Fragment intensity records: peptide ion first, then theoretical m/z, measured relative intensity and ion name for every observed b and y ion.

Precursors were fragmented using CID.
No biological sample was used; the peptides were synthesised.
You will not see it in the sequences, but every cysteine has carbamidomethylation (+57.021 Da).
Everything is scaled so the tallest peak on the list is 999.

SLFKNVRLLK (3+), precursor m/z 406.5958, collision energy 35
147.113	30	y1
201.123	90	b2
348.192	10	b3
371.750	50	y6++
423.253	30	b7++
435.798	90	y7++
479.795	30	b8++
509.332	999	y8++
536.337	110	b9++
565.874	40	y9++
742.493	50	y6

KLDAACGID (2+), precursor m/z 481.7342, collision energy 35
242.186	20	b2
247.129	40	y2
304.150	80	y3
357.213	80	b3
358.673	120	b7++
415.215	899	b8++
428.250	160	b4
464.181	340	y4
499.287	300	b5
535.218	90	y5
606.255	70	y6
659.318	280	b6
716.340	420	b7
721.282	50	y7
829.424	999	b8

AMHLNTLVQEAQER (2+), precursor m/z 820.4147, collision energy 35
304.162	60	y2
340.144	300	b3
430.217	30	y7++
432.220	120	y3
453.228	220	b4
503.257	340	y4
567.271	180	b5
569.290	20	b10++
594.304	10	y10++
604.808	20	b11++
632.300	300	y5
650.846	30	y11++
668.318	140	b6
668.838	70	b12++
719.376	929	y12++
733.359	20	b13++
760.358	609	y6
781.403	290	b7
784.896	90	y13++
859.427	649	y7
880.471	380	b8
972.511	420	y8
1008.530	170	b9
1073.559	410	y9
1137.572	210	b10
1187.601	999	y10
1208.609	110	b11
1300.686	470	y11
1336.668	70	b12
1437.745	20	y12
1465.710	70	b13

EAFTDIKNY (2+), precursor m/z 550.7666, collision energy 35
182.081	284	y1
201.087	111	b2
269.155	12	y4++
296.124	247	y2
348.155	99	b3
377.193	86	y6++
403.208	74	b7++
424.219	999	y3
449.203	86	b4
450.727	814	y7++
460.230	345	b8++
486.245	37	y8++
537.303	432	y4
564.230	74	b5
652.330	555	y5
677.314	197	b6
753.378	567	y6
805.409	111	b7
900.446	296	y7
919.452	308	b8
971.483	12	y8

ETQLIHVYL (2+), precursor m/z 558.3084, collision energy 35
231.098	20	b2
295.165	240	y2
322.692	160	y5++
359.156	40	b3
394.234	50	y3
411.229	10	b7++
443.263	80	y7++
472.240	150	b4
492.761	529	b8++
493.787	180	y8++
531.293	999	y4
585.324	120	b5
644.377	579	y5
722.383	70	b6
757.461	260	y6
821.452	170	b7
885.519	100	y7
984.515	240	b8

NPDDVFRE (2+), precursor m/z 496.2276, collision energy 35
148.060	20	y1
212.103	70	b2
304.162	190	y2
327.130	30	b3
422.701	270	b7++
439.206	999	y7++
442.157	90	b4
451.230	350	y3
541.225	80	b5
550.298	140	y4
665.325	210	y5
688.294	30	b6
780.352	190	y6
844.395	50	b7
877.405	20	y7

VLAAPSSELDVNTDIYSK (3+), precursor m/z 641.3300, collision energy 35
213.160	50	b2
284.197	30	b3
355.234	40	b4
397.208	10	y3
470.243	20	y8++
510.292	20	y4
527.756	30	y9++
584.298	20	y10++
625.319	50	y5
626.351	40	b7
726.367	80	y6
755.393	30	b8
784.378	250	y14++
819.896	90	y15++
840.410	100	y7
855.415	999	y16++
868.477	60	b9
911.957	50	y17++
939.478	20	y8
983.504	50	b10
1054.505	20	y9
1082.573	10	b11

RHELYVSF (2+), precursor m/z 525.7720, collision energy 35
166.086	150	y1
253.118	589	y2
294.167	60	b2
350.182	130	b5++
352.187	90	y3
399.716	320	b6++
423.210	60	b3
443.233	869	b7++
447.721	10	y7++
515.250	70	y4
536.294	180	b4
628.334	20	y5
699.357	430	b5
757.377	30	y6
798.426	999	b6
885.458	150	b7

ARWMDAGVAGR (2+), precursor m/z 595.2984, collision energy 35
175.119	10	y1
228.146	40	b2
303.178	20	y3
402.246	10	y4
414.225	20	b3
459.267	60	y5
481.729	20	y9++
508.243	10	b10++
530.305	999	y6
545.265	30	b4
559.780	20	y10++
645.331	100	y7
660.292	839	b5
731.329	30	b6
776.372	80	y8
788.351	40	b7
887.419	80	b8
958.456	60	b9
962.451	210	y9
1015.478	50	b10

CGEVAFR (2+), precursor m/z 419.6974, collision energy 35
175.119	110	y1
218.059	270	b2
246.650	40	y4++
322.187	330	y2
339.682	10	y6++
347.102	769	b3
393.224	999	y3
446.170	240	b4
492.293	899	y4
517.208	70	b5
621.336	460	y5
664.276	30	b6
678.357	150	y6